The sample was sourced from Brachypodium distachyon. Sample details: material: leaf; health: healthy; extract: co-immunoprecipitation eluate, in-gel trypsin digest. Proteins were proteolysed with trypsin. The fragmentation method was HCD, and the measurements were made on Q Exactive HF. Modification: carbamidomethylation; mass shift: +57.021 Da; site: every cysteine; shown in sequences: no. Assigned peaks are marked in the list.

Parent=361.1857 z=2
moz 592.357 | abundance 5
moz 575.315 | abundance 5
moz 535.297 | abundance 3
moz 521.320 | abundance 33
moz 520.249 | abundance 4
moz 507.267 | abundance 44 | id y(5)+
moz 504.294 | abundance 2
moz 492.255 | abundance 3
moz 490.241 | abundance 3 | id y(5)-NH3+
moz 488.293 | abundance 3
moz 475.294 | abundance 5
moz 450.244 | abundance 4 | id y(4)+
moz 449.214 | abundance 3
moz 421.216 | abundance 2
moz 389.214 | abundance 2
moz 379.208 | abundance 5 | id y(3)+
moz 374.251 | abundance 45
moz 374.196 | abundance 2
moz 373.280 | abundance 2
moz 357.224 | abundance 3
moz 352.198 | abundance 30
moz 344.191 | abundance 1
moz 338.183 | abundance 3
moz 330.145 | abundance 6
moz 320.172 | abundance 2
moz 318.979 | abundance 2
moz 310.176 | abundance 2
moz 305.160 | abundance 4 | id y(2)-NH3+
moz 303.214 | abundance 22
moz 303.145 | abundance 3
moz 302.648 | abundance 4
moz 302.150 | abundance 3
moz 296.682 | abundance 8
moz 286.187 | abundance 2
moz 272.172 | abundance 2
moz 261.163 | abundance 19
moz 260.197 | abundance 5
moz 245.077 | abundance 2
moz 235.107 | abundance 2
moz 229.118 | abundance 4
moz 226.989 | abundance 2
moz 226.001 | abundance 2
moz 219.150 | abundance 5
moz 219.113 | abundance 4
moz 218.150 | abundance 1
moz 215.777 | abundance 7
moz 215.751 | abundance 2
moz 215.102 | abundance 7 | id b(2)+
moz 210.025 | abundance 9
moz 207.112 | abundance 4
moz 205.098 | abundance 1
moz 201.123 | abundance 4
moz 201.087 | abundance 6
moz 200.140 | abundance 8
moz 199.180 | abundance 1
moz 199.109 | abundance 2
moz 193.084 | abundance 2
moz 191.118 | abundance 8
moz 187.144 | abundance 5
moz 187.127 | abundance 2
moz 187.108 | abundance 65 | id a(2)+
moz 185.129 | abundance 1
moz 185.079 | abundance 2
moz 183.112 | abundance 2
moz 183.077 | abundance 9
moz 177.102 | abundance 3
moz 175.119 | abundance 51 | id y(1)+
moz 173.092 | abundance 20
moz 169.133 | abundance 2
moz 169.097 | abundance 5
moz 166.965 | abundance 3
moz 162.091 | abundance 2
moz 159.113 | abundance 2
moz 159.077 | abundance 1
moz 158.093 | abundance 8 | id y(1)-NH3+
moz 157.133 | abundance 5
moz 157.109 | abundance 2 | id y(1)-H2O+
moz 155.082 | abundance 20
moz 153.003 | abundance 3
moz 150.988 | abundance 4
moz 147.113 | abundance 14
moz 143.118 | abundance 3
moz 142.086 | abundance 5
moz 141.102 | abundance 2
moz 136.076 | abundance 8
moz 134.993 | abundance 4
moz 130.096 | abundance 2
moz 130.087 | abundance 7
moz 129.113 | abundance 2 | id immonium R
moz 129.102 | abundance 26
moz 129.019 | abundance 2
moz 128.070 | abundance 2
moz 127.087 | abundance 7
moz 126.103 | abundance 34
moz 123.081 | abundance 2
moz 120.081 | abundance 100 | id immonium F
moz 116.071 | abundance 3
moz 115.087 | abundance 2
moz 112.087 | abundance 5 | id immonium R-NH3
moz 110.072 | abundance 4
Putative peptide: DVGAGFR
Est. probability: 85%
Other possibilities: nothing close
Calculated monoisotopic mass: 720.3555 Da
Error: +1.9 ppm
Explained intensity: 36%
Bonds covered: 4 of 6
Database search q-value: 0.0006
Protein: PH domain-containing protein (LOC100835762, I1H5X4)
Protein positions: 293-299
Protein's organism: Brachypodium distachyon
Neutral mass: 720.357 Da
Order taken from the database: D1-V2, G5-F6